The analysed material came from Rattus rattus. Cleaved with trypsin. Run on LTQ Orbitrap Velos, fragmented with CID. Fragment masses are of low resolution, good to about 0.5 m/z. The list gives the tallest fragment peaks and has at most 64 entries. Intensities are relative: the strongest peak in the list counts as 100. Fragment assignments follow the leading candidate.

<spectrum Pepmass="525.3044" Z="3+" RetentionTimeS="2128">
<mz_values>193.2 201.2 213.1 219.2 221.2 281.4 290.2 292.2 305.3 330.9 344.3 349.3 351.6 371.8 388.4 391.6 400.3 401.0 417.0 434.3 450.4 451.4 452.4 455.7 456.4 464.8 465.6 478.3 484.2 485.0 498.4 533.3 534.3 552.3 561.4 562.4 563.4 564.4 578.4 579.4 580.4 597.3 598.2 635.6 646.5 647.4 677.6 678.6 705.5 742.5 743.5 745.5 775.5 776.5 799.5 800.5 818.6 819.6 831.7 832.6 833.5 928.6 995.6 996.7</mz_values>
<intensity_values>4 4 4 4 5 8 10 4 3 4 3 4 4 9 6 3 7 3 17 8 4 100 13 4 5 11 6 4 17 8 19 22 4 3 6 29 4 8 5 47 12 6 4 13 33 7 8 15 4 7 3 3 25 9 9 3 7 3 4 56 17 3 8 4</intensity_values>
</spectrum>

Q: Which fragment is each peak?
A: y1 (451.4) | y2 (579.4) | y2++ (290.2) | y3 (742.5) | y3++ (371.8) | y4 (799.5) | y4++ (400.3) | y5 (928.6) | y5++ (464.8) | b1 (434.3) | b2 (533.3) | b3 (646.5) | b4 (775.5) | b4++ (388.4) | b5 (832.6) | b5++ (417.0) | b6 (995.6) | b6++ (498.4) | y2-H2O (561.4) | y1 M+1 (452.4) | b2 M+1 (534.3) | y2 M+1 (580.4) | b3 M+1 (647.4) | y3 M+1 (743.5) | b4 M+1 (776.5) | y4 M+1 (800.5) | b5 M+1 (833.5) | b6 M+1 (996.7)

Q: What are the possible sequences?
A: (itraq8)-EVIEGYQK(itraq8)
Estimated probability: 99%

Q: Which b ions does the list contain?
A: b1, b2, b3, b4, b5 and b6.

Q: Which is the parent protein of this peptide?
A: Transforming, acidic coiled-coil containing protein 3 (Tacc3, A0A8I5Y652, Rattus norvegicus), residues 593 to 600.

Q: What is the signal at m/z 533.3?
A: m/z 533.3 is labelled b2, which refers to the first 2 residues (EV), charge 1+.